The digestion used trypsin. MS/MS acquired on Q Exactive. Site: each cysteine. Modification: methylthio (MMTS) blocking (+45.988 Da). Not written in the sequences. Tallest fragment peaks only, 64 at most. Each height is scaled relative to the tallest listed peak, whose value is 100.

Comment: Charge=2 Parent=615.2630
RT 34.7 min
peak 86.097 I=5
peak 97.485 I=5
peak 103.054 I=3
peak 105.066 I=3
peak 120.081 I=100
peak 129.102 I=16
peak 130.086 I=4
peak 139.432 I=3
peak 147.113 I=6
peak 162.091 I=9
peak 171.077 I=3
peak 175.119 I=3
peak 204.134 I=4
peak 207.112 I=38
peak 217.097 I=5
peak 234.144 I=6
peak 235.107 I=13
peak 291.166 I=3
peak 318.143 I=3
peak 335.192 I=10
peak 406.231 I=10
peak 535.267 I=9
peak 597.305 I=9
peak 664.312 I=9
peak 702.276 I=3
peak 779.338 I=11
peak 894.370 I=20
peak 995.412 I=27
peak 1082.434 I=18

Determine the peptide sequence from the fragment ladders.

Precursor at m/z 615.2630 and 2+, hence neutral mass 1228.511 Da.

The y series is read from the C-terminus and starts from water plus a proton (19.018):
y1 147.113: +128.095 = K
y2 234.144: +87.031 = S
y3 335.192: +101.048 = T
y4 406.231: +71.039 = A
y5 535.267: +129.036 = E
y6 664.312: +129.045 = E
y7 779.338: +115.026 = D
y8 894.370: +115.032 = D
y9 995.412: +101.042 = T
y10 1082.434: +87.022 = S
Last y -> MH+ (whole peptide): 147.08 = F

It matches FSTDDEEATSK, which is 1228.510 Da by calculation.

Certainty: 99%
What each peak is: imm(F) 120.08, y1-H2O 129.10, y1-NH3 130.09, y1 147.11, a2 207.11, b2-H2O 217.10, y2 234.14, b2 235.11, b3-H2O 318.14, y3 335.19, y4 406.23, y5 535.27, y6 664.31, y7 779.34, y8 894.37, y9 995.41, y10 1082.43